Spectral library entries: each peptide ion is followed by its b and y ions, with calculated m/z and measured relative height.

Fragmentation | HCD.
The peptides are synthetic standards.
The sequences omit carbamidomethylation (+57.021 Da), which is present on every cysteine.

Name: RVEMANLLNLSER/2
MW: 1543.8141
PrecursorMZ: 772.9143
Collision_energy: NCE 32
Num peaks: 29
175.119 999 y1
256.177 80 b2
304.162 40 y2
351.174 30 b6^2+
385.219 350 b3
391.194 110 y3
407.716 100 b7^2+
464.258 80 b8^2+
504.278 90 y4
516.260 70 b4
521.279 70 b9^2+
577.821 80 b10^2+
587.297 90 b5
618.321 110 y5
621.337 20 b11^2+
701.340 260 b6
731.405 140 y6
814.424 370 b7
844.489 100 y7
927.508 310 b8
958.532 110 y8
1029.569 160 y9
1041.551 340 b9
1154.635 130 b10
1160.609 340 y10
1241.667 80 b11
1289.652 260 y11
1370.710 430 b12
1388.720 340 y12

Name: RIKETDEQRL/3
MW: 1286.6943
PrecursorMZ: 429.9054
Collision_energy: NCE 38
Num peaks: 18
132.102 40 y1
199.647 30 b3^2+
264.169 330 b4^2+
270.192 769 b2
288.203 190 y2
314.692 80 b5^2+
372.206 70 b6^2+
398.287 799 b3
416.262 939 y3
436.727 20 b7^2+
500.757 30 b8^2+
545.304 999 y4
628.378 90 b5
660.331 889 y5
743.405 140 b6
761.379 380 y6
890.421 90 y7
1018.516 20 y8

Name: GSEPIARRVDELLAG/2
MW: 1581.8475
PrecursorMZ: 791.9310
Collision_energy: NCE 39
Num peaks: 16
145.061 80 b2
147.076 100 y2
260.160 30 y3
274.103 30 b3
371.156 30 b4
434.243 130 b8^2+
541.291 999 b10^2+
550.315 30 y10^2+
605.812 300 b11^2+
655.383 300 y12^2+
662.354 140 b12^2+
711.378 30 b7
718.896 100 b13^2+
754.415 50 b14^2+
763.420 60 y14^2+
872.484 30 y8

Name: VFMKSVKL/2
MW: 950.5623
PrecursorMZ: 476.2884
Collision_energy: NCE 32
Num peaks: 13
132.102 240 y1
247.144 629 b2
260.197 390 y2
353.220 70 y6^2+
359.265 50 y3
378.185 60 b3
426.754 470 y7^2+
446.297 240 y4
574.392 290 y5
593.312 340 b5
692.380 120 b6
705.433 999 y6
852.501 549 y7

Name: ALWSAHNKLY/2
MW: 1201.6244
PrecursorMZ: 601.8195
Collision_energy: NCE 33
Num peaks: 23
182.081 589 y1
185.128 729 b2
295.165 370 y2
337.685 40 y5^2+
371.208 220 b3
373.203 80 y6^2+
416.719 120 y7^2+
423.260 180 y3
454.741 120 b8^2+
458.240 160 b4
509.759 999 y8^2+
511.283 430 b9^2+
529.277 50 b5
537.303 240 y4
566.301 240 y9^2+
666.336 150 b6
674.362 559 y5
745.399 350 y6
780.379 210 b7
832.431 919 y7
908.474 589 b8
1018.510 899 y8
1021.558 90 b9

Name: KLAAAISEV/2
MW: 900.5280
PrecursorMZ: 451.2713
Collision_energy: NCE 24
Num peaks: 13
118.086 619 y1
247.129 100 y2
284.694 30 b6^2+
313.223 40 b3
328.211 50 b7^2+
334.161 220 y3
392.732 30 b8^2+
447.245 40 y4
455.298 260 b5
518.282 20 y5
568.382 729 b6
655.414 410 b7
784.456 999 b8

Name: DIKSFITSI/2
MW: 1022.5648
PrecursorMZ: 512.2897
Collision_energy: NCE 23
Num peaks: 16
132.102 380 y1
219.134 999 y2
229.118 130 b2
320.182 300 y3
352.703 30 b6^2+
357.213 20 b3
403.226 70 b7^2+
433.266 30 y4
444.245 30 b4
446.742 20 b8^2+
591.314 100 b5
667.366 20 y6
704.398 430 b6
795.461 370 y7
805.445 500 b7
892.477 320 b8

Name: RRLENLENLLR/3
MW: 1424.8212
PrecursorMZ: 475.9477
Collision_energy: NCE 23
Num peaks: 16
157.108 30 b2^2+
175.119 539 y1
278.172 280 b4^2+
288.203 70 y2
335.193 70 b5^2+
391.735 50 b6^2+
401.287 70 y3
456.257 420 b7^2+
513.278 130 b8^2+
515.330 320 y4
569.820 460 b9^2+
626.362 999 b10^2+
635.367 120 y10^2+
644.373 170 y5
757.457 70 y6
871.500 80 y7

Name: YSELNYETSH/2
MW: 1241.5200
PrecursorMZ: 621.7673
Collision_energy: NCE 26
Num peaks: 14
156.077 180 y1
243.109 100 y2
251.103 579 b2
344.156 280 y3
380.145 390 b3
473.199 290 y4
493.229 100 b4
607.272 60 b5
636.262 490 y5
750.305 999 y6
863.389 749 y7
992.432 779 y8
1000.426 200 b8
1079.464 639 y9

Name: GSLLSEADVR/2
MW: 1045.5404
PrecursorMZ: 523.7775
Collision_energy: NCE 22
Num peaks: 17
145.061 20 b2
175.119 30 y1
258.145 400 b3
274.187 130 y2
371.229 250 b4
389.214 60 y3
395.209 70 y7^2+
451.751 140 y8^2+
458.261 70 b5
460.251 140 y4
495.267 20 y9^2+
587.304 20 b6
589.294 210 y5
676.326 999 y6
773.368 10 b8
789.410 320 y7
902.494 20 y8

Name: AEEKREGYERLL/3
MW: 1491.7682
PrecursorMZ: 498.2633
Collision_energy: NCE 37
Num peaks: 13
132.102 30 y1
201.087 160 b2
245.186 20 y2
401.287 80 y3
518.283 150 y8^2+
530.330 110 y4
582.330 569 y9^2+
624.802 10 b10^2+
646.852 999 y10^2+
693.393 70 y5
711.373 609 y11^2+
750.414 120 y6
879.457 100 y7

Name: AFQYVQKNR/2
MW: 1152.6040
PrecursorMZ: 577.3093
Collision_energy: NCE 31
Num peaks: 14
175.119 320 y1
219.113 410 b2
289.162 140 y2
347.171 460 b3
404.227 120 y6^2+
417.257 200 y3
468.257 529 y7^2+
510.235 160 b4
541.791 430 y8^2+
545.315 519 y4
609.303 60 b5
644.384 599 y5
807.447 999 y6
935.506 559 y7

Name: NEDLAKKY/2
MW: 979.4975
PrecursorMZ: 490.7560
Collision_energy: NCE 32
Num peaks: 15
182.081 749 y1
244.093 819 b2
310.176 889 y2
311.700 100 y5^2+
359.120 679 b3
369.213 150 y6^2+
433.735 250 y7^2+
438.271 490 y3
472.204 190 b4
509.308 559 y4
543.241 90 b5
622.392 490 y5
737.419 999 y6
799.431 80 b7
866.462 230 y7